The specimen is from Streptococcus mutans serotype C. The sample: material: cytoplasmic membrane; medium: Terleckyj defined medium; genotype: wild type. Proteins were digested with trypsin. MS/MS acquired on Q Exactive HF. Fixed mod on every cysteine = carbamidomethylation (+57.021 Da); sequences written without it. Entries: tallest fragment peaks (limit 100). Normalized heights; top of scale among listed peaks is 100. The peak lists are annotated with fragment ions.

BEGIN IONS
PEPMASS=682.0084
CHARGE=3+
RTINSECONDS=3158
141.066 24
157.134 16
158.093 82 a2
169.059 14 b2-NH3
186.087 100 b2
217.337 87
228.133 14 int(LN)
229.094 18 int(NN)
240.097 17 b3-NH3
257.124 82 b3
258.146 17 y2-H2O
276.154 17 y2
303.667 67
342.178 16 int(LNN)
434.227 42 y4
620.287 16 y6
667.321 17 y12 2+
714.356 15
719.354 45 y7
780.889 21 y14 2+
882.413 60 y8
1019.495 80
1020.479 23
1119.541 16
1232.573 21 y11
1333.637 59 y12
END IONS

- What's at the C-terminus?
  Lysine (K).

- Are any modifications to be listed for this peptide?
  No, none.

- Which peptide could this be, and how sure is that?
  NAALNNITNVHYVADSAEK
Chance of being right: 99%
Runners-up: -